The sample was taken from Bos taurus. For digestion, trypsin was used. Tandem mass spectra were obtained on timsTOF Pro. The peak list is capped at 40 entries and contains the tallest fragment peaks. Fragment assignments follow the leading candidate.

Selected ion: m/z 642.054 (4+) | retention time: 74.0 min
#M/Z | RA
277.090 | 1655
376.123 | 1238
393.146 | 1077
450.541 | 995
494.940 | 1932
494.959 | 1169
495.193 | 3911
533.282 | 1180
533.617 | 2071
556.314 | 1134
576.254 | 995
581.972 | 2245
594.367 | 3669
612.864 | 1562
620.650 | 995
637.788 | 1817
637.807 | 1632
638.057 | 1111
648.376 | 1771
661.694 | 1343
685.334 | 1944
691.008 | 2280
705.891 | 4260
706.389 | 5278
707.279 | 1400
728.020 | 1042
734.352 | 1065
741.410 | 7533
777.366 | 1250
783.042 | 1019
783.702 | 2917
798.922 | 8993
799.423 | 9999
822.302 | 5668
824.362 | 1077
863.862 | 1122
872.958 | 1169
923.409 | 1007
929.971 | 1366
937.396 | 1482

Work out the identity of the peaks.
495.193 is b4 | 556.314 is y9++ | 581.972 is y15+++ | 594.367 is y5 | 612.864 is y10++ | 637.807 is parent-NH3++++ | 638.057 is parent-NH3++++ 13C | 648.376 is y11++ | 691.008 is y18+++ | 705.891 is y12++ | 706.389 is y12++ 13C | 707.279 is b6 | 741.410 is y13++ | 783.042 is y20+++ | 798.922 is y14++ | 799.423 is y14++ 13C | 822.302 is b7 | 929.971 is y16++

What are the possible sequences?
1) FAM[Oxidation]EPDDFDADALRDFVTAFKK | 0.99

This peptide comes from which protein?
Protein disulfide-isomerase A4 (PDIA4, Q29RV1), residues 484 to 505.

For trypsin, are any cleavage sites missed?
2, on the C-terminal side of R14 and K21.

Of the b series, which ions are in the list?
b4, b6 and b7.